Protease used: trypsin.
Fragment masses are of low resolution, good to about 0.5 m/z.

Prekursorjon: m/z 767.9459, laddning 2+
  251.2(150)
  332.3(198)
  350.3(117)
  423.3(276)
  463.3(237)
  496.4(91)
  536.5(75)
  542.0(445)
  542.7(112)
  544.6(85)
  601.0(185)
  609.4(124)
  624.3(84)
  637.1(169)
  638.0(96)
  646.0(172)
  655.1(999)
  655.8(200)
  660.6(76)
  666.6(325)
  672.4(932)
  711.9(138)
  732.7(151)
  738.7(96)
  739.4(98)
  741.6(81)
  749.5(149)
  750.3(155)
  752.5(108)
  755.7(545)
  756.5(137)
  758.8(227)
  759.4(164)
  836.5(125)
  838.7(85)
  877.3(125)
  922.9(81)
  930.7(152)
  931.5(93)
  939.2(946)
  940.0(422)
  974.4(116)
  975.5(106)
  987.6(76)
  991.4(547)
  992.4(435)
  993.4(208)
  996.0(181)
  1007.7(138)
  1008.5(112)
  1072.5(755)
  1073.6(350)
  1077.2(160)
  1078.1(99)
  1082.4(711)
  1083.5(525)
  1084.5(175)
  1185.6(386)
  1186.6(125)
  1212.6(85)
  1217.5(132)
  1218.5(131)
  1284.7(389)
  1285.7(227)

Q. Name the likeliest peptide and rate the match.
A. {"HLVLPEESSLAVLK": "firm"}

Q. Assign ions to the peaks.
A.
- 975.5: y(9)
- 1072.5: y(10)
- 1185.6: y(11)
- 1284.7: y(12)
- 251.2: b(2)
- 463.3: b(4)
- 974.4: b(9)-18
- 350.3: b(3) or y(7)-18(2+)
- 758.8: prec-18(2+)
- 1073.6: y(10) 13C
- 1186.6: y(11) 13C
- 1285.7: y(12) 13C

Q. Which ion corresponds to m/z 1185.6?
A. The signal at m/z 1185.6 is annotated y(11): the last 11 residues (LPEESSLAVLK), charge 1+.

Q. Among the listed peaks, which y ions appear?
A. y9, y10, y11 and y12.

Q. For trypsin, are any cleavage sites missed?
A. Count: 0.

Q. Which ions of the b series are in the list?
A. b2 and b4.